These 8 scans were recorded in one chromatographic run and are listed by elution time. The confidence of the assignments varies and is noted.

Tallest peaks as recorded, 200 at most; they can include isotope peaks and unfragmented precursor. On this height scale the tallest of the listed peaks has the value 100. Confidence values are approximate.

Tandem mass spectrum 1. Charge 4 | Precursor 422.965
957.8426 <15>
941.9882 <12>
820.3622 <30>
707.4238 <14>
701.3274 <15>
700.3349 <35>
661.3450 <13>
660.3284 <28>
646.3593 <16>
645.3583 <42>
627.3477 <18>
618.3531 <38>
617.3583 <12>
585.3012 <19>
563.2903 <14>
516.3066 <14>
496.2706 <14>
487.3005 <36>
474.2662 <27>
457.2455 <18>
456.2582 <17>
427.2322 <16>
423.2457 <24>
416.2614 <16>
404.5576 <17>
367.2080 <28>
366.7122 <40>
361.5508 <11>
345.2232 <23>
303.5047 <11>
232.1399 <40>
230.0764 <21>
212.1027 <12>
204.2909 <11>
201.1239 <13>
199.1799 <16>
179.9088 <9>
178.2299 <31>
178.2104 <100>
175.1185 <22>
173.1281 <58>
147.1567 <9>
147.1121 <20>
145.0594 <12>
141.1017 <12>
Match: KSPNLSK(gg)C(cam)GEELGR [0.90]; or K(gg)SPNLSKC(cam)GEELGR [0.05]
Observed mass: 1687.831 Da
Peak annotations (best match): y1 = 175.1185; y2 = 232.1399; y3 = 345.2232; y4 = 474.2662; y6 = 660.3284; y7 = 820.3622; b4 = 427.2322; b6 = 627.3477; y4-H2O = 456.2582; y4-NH3 = 457.2455; y5-H2O = 585.3012

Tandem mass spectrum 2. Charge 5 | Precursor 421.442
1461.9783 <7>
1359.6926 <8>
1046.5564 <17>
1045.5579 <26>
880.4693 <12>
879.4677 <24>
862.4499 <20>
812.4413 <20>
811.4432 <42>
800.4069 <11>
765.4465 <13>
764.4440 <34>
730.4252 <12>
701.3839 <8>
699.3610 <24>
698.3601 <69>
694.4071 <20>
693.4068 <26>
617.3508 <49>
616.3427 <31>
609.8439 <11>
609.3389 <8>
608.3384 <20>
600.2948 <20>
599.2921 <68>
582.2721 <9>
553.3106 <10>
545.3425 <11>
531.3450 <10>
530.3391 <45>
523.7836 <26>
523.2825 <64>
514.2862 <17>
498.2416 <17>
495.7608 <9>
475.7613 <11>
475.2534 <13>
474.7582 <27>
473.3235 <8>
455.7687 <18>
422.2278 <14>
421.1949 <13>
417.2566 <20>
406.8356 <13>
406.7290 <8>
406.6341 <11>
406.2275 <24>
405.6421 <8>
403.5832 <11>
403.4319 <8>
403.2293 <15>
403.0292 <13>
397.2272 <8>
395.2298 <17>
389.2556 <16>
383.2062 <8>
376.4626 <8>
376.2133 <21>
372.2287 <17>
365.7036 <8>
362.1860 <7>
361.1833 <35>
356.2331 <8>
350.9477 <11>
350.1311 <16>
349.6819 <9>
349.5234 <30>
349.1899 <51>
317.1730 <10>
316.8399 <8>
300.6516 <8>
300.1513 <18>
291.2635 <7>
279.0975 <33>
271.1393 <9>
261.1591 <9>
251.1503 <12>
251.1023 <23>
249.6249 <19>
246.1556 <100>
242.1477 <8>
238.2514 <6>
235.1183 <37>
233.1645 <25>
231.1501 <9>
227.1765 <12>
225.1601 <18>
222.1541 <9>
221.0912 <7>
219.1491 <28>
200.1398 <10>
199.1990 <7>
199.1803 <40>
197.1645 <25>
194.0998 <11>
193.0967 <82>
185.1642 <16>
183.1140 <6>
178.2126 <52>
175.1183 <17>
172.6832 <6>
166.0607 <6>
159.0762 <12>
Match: KIFVGTK(gg)GIPHLVTHDAR [0.98]
Observed mass: 2102.174 Da
Peak annotations: y1 = 175.1183; y2 = 246.1556; y3 = 361.1833; y4 = 498.2416; y4^2 = 249.6249; y5 = 599.2921; y5^2 = 300.1513; y6 = 698.3601; y6^2 = 349.6819; y7 = 811.4432; y7^2 = 406.2275; y8^2 = 474.7582; y8^3 = 316.8399; y9 = 1045.5579; y9^2 = 523.2825; y9^3 = 349.1899; y11^2 = 608.3384; b3 = 389.2556; b5 = 545.3425; y5-NH3 = 582.2721; b2-NH3 = 225.1601; b3-NH3 = 372.2287; y5^2+i = 300.6516; y8^3+i = 317.1730; y9^3+i = 349.5234; y3+i = 362.1860; y7^2+i = 406.7290; y9^2+i = 523.7836; y5+i = 600.2948; y6+i = 699.3610; y7+i = 812.4413; y9+i = 1046.5564

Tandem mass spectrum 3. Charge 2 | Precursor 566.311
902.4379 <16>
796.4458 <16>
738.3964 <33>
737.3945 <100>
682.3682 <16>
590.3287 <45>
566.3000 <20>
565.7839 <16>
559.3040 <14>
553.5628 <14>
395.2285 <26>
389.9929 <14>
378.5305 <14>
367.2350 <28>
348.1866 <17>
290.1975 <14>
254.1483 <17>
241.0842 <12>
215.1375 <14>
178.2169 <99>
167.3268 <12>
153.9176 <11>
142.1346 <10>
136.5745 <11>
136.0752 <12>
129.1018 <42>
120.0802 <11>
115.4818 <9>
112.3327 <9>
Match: (pyro)-QGIIFK(gg)NSK [0.90]
Observed mass: 1130.607 Da
Peak annotations: y3 = 348.1866; y4 = 590.3287; y5 = 737.3945; b4 = 395.2285; y1-H2O = 129.1018; a3 = 254.1483; a4 = 367.2350; imm(F) = 120.0802; y5+i = 738.3964

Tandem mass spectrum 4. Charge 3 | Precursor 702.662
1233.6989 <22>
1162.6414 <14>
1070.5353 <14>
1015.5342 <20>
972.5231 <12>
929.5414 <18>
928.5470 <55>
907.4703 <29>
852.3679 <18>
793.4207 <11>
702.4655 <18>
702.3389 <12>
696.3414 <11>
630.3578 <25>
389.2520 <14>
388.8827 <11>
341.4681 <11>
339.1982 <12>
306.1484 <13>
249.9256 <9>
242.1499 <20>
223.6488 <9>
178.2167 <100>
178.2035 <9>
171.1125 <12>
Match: K(gg)NYMSNPSYNYEIVNR [0.90]
Observed mass: 2104.964 Da
Peak annotations: y5 = 630.3578; y6 = 793.4207; y7 = 907.4703; y8 = 1070.5353; b6 = 852.3679

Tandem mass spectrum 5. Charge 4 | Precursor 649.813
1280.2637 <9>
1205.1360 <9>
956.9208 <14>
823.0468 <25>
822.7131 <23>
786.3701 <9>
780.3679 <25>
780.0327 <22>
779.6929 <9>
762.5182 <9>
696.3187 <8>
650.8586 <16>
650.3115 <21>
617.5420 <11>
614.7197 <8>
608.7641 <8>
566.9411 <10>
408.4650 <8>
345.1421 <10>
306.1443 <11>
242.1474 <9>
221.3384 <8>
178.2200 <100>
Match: IQEAK(gg)DVYKEHFQDDVFNEK [0.30]; or IQEAKDVYK(gg)EHFQDDVFNEK [0.20]; or IQEAKDVYKEHFQDDVFNEK(gg) [0.05]; or another sequence or form [0.45]
Observed mass: 2595.223 Da
Peak annotations (best match): y13^3 = 566.9411; y15^2 = 956.9208; b2 = 242.1474

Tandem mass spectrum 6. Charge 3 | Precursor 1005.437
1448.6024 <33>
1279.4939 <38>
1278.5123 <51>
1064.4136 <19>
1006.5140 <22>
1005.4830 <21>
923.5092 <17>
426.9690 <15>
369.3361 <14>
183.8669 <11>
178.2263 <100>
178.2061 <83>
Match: (pyro)-QVDGDNSHVEM(ox)K(gg)LAVDEEENADNNTK [0.60]; or another sequence or form [0.40]
Observed mass: 3013.289 Da
Peak annotations: y11 = 1278.5123; y13 = 1448.6024; b10 = 1064.4136

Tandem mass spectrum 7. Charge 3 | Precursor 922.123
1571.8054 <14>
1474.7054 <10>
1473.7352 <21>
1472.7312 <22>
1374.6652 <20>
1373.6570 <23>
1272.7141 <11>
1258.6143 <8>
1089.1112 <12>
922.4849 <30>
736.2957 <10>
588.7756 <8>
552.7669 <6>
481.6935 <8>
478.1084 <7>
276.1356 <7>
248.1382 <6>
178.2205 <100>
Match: QFYDQALQQAVVDDDANNAK(gg)AVVK [0.55]; or another sequence or form [0.45]
Observed mass: 2763.347 Da
Peak annotations: y11 = 1258.6143; y12 = 1373.6570; y13 = 1472.7312; y14 = 1571.8054; b2 = 276.1356; b6-NH3 = 736.2957; a2 = 248.1382; y12+i = 1374.6652; y13+i = 1473.7352

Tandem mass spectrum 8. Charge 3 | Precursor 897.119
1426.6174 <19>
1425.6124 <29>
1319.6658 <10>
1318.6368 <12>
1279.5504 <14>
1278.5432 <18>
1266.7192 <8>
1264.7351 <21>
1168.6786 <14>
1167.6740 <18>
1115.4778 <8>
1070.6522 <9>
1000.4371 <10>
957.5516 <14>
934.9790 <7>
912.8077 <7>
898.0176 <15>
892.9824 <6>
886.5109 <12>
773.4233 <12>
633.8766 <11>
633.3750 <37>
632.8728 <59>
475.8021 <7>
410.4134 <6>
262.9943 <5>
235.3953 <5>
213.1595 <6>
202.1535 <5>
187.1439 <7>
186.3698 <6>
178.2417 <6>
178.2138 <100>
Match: FSEAEHWLDYFPPLAIQDLK(gg)R [0.90]
Observed mass: 2688.335 Da
Peak annotations: y5 = 773.4233; y6 = 886.5109; y7 = 957.5516; y9 = 1167.6740; y10 = 1264.7351; y10^2 = 632.8728; b9 = 1115.4778; b10 = 1278.5432; b11 = 1425.6124; y14-H2O^2 = 892.9824; y10^2+i = 633.3750; y10^2+2i = 633.8766; y9+i = 1168.6786; b10+i = 1279.5504; b11+i = 1426.6174

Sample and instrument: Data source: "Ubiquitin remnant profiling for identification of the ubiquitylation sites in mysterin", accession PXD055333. Source organism: Homo sapiens. The study maps ubiquitylation sites in the ubiquitin ligase mysterin by ubiquitin remnant (K-ε-GG) profiling. HEK293T cells transiently expressed FLAG-tagged wild-type mysterin or its RING finger, RZ finger, ATPase, or combined mutants, or an empty mock control, each in duplicate. Recorded for this sample: strain: HEK293T; material: cells; genotype: mysterin RZ finger mutant (H4509A) overexpression; extract: K-ε-GG ubiquitin remnant peptide enrichment. Enzyme: trypsin. The instrument was Orbitrap Fusion Lumos, and the fragmentation method was HCD.